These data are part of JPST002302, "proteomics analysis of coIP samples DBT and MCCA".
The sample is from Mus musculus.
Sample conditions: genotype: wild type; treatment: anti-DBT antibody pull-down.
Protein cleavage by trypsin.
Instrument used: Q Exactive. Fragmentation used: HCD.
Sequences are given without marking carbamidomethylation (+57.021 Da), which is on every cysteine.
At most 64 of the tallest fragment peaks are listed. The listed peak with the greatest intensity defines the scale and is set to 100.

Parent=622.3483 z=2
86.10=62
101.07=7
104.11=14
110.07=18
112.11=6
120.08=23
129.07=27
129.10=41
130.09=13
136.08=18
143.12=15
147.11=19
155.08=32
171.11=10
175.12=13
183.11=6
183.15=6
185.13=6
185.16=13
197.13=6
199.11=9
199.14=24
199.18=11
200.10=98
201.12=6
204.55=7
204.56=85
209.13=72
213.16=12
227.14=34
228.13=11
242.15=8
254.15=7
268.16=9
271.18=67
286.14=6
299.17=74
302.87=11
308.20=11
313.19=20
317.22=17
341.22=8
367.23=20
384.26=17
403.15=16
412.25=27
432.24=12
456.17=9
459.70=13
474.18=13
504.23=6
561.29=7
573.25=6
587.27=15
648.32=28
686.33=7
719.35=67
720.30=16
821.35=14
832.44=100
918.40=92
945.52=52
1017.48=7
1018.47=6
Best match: AGAVIIASEDAVK (0.99)
Modified residues: none
Chemical formula: C54H94N14O19
Cleavages seen: 10 of 12
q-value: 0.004
Protein match: 3-ketoacyl-CoA thiolase, mitochondrial (Acaa2, Q8BWT1)
Position in protein: 257-269
Protein's organism: Mus musculus
Measured neutral mass: 1242.682 Da
Residues whose order the peaks leave open: A1-G2, A11-V12
Peaks accounted for: 86.10 = immonium L/I, 101.07 = a2, 129.07 = b2, 129.10 = y1-H2O, 130.09 = y1-NH3, 143.12 = int AV-CO, 147.11 = y1, 171.11 = int AV, 185.13 = int IA, 185.16 = int VI-CO, 200.10 = b3, 213.16 = int VI, 228.13 = int GAV, 271.18 = a4, 286.14 = int DAV, 299.17 = b4, 317.22 = y3, 341.22 = int GAVI, 384.26 = a5, 403.15 = int ASED, 412.25 = b5, 432.24 = y4, 561.29 = y5, 648.32 = y6, 719.35 = y7, 832.44 = y8, 945.52 = y9